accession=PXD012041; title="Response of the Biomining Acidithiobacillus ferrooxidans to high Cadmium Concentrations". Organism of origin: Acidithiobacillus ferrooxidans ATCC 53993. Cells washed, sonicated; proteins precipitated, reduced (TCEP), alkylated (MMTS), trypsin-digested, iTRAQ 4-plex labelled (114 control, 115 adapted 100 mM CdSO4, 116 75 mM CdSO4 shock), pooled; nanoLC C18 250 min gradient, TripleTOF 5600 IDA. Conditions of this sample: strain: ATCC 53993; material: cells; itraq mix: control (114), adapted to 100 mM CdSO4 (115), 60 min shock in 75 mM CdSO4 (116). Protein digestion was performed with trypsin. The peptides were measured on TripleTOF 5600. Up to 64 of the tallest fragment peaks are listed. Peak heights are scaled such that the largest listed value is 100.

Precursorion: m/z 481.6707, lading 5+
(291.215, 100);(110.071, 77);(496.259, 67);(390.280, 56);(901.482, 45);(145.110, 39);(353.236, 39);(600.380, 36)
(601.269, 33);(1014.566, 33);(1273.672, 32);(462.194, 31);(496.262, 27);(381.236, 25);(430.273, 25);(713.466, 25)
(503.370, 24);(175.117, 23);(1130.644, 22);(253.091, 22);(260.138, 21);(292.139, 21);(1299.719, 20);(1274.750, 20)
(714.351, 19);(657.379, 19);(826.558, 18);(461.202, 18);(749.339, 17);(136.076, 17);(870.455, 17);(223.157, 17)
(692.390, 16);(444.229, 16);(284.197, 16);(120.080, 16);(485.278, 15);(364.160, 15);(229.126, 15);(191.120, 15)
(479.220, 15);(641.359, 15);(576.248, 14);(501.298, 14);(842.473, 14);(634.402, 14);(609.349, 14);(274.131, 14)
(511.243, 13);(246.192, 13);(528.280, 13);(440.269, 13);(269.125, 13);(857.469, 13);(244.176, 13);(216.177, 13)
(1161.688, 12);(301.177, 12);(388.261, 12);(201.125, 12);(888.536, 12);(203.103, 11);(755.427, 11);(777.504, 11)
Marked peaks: 291.215 y1; 390.280 y2; 503.370 y3; 634.402 y4; 1161.688 y8; 1274.750 y9; 244.176 b1; 381.236 b2; 191.120 b2²⁺; 496.262 b3; 609.349 b4; 692.390 b5-H2O; 353.236 a2; 292.139 internal-GPH; 110.071 immonium H; 145.110 intact tag
Best hit: [+144.1021]-VHDLTEGPHIERELMLVK[+144.1021]
Chance of being right: 99%
Calculated mass: 2403.3188 Da
Bonds covered: 10 of 17
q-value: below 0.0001
Species: Acidithiobacillus ferrooxidans
Residues the ladder does not order: T5-H9, E11-L14